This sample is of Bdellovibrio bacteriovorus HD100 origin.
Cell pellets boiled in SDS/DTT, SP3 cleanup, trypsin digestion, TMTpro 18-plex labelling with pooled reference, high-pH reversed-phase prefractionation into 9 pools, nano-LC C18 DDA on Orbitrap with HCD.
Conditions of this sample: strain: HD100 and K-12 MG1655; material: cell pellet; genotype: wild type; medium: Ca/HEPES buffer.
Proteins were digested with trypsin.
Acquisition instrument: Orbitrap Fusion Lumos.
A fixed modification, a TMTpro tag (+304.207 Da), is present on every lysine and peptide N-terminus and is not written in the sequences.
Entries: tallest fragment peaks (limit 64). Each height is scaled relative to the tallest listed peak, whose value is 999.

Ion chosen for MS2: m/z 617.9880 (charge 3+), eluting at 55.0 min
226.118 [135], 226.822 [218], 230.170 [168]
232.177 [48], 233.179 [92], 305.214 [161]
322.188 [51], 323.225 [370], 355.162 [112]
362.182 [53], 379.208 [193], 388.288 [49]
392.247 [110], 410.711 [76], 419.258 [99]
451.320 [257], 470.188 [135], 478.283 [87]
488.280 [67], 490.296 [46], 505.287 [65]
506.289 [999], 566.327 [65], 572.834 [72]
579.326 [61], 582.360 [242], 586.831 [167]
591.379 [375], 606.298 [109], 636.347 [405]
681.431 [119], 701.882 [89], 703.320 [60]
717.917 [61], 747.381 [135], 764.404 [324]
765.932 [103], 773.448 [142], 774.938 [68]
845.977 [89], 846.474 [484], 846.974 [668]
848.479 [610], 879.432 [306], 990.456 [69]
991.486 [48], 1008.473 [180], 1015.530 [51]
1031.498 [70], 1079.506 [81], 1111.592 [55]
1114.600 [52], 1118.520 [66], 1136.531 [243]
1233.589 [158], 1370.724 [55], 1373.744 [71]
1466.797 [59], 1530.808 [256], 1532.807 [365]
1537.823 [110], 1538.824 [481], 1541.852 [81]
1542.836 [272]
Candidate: SNLPGAEDQGTVGFR, probability 0.99
Modified residues: only the fixed ones
Theoretical neutral mass: 1850.9447 Da
Bonds covered: 13 of 14
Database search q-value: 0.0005
Species: Bdellovibrio bacteriovorus
Residues whose order the peaks leave open: F14-R15
Marked peaks: internal-PGA (226.118), whole tag (305.214), y2 (322.188), internal-PGAE (355.162), y3-17 (362.182), y3 (379.208), b1 (392.247), internal-PGAED (470.188), y4 (478.283), b2-18 (488.280), b2 (506.289), y5 (579.326), a3 (591.379), y6 (636.347), y7-17 (747.381), y7 (764.404), b5 (773.448), y8 (879.432), y9-18 (990.456), y9 (1008.473), y10 (1079.506), y11-18 (1118.520), y11 (1136.531), y12 (1233.589)